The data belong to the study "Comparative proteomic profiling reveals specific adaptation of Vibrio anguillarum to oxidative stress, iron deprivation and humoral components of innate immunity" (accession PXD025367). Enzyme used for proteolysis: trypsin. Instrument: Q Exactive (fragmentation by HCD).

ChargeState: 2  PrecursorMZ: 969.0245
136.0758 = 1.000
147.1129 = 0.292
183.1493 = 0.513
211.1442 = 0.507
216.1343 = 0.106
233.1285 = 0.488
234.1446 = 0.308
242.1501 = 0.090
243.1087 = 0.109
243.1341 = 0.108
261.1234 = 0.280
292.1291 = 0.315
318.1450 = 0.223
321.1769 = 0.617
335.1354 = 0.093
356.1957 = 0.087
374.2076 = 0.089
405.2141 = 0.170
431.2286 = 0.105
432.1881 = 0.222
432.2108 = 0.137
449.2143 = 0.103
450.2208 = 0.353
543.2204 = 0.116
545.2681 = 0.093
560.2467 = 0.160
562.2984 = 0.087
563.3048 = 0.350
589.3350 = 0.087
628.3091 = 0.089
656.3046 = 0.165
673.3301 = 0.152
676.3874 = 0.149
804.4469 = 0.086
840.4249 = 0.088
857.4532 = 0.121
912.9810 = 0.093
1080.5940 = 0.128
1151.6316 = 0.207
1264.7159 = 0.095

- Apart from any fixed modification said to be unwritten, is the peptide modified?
  No modifications to list.

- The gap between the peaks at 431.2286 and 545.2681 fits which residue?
  Spacing 114.0395 -> asparagine (N), residue mass 114.0429.

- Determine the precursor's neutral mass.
  1936.034 Da, from (m/z − 1.00728) × 2.

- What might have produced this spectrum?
  LPYGNQLALYQILESSK
Probability correct: 99%

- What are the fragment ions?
  * 136.0758 = imm. Y
* 147.1129 = y1
* 183.1493 = a2
* 211.1442 = b2
* 216.1343 = y2-H2O
* 233.1285 = int PY-CO
* 234.1446 = y2
* 242.1501 = int QL
* 243.1087 = int NQ
* 243.1341 = int LE
* 261.1234 = int PY
* 292.1291 = int YQ
* 318.1450 = int PYG
* 321.1769 = y3
* 335.1354 = int YGN
* 356.1957 = b3-H2O
* 374.2076 = b3
* 405.2141 = int LYQ
* 431.2286 = b4
* 432.1881 = int PYGN
* 432.2108 = y4-H2O
* 450.2208 = y4
* 545.2681 = b5
* 560.2467 = int PYGNQ
* 563.3048 = y5
* 656.3046 = b6-NH3
* 673.3301 = b6
* 676.3874 = y6
* 804.4469 = y7
* 840.4249 = b8-NH3
* 857.4532 = b8
* 1080.5940 = y9
* 1151.6316 = y10
* 1264.7159 = y11